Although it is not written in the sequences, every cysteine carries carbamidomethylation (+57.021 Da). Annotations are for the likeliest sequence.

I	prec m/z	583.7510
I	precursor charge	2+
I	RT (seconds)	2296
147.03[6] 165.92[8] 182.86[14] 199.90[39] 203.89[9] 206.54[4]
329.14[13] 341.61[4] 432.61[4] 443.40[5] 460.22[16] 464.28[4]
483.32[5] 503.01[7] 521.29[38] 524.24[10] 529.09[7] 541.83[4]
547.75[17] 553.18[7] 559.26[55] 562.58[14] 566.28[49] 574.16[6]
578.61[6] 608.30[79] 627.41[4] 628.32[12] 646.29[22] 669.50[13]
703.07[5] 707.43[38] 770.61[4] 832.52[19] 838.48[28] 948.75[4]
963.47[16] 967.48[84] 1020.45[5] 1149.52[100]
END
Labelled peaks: y1 +K = 147.03; y4 +EMG = 464.28; y5 +G = 521.29; y6 +S = 608.30; y7 +V = 707.43; y8 +M = 838.48; y9 +E = 967.48; b3 +AQE = 329.14; b4 +M = 460.22; b5 +V = 559.26; b6 +S = 646.29; b8 +GE = 832.52; b9 +M = 963.47; b10 +G = 1020.45; b6-18 = 628.32
What it could be:
1. AQEMVSGEMGK	confident
PTMs: none; Elemental formula: C46H79N13O18S2; Calculated mass: 1165.5107 Da; Mass error: -20.0 ppm; Share of listed intensity explained: 55%; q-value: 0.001; From protein: Nucleoid-associated protein dnm_020120 (dnm_020120, A0A975GLU4); Species: Desulfonema magnum

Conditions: Species sampled: Desulfonema magnum str. Montpellier. Recorded for this sample: material: cells; medium: propionate; extract: whole-cell lysate, in-solution tryptic digest (shotgun). Proteins were subjected to digestion with trypsin. Instrument: Bruker Daltonics amaZon series. MS2 resolution: low (0.5 m/z tolerance).